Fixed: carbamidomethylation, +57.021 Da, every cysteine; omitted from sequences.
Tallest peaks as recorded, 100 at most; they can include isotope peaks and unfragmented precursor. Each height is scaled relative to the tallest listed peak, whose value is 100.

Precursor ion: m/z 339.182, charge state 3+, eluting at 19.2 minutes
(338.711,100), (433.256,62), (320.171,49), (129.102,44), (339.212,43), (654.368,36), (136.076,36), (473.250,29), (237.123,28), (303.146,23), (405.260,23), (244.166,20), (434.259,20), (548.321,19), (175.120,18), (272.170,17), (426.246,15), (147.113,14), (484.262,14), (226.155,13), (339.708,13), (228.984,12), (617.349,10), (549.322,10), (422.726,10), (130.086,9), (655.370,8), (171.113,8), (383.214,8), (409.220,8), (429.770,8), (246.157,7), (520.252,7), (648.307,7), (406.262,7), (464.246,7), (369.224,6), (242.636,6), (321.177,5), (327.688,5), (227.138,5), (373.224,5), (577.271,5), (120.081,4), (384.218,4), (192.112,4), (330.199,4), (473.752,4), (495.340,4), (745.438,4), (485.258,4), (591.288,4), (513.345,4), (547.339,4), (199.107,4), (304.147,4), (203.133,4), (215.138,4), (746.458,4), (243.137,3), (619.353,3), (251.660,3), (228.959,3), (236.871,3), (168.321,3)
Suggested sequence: PTYGITHAR
Confidence: firm, 99%
Theoretical neutral mass: 1014.5247 Da
Matched intensity: 19%
Cleavages seen: 6 of 8
Cleavage: one end was not made by the enzyme
Order not fixed by the main ion series: P1-T2, G4-I5
Peak annotations: 175.120 y1 +R, 246.157 y2 +A, 383.214 y3 +H, 192.112 y3^2+, 484.262 y4 +T, 242.636 y4^2+, 654.368 y6 +GI, 327.688 y6^2+, 409.220 y7^2+ +Y, 199.107 b2 +PT, 171.113 a2, 136.076 Imm-Y, 243.137 y4^2+ isotope, 384.218 y3 isotope, 655.370 y6 isotope

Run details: Experimental condition: organism: Metallosphaera javensis and Candidatus Micrarchaeota ARM-1; material: whole cells; treatment: co-culture with symbiont ARM-1. The peptides come from proteins digested with trypsin. Setup: Orbitrap Exploris 480, HCD.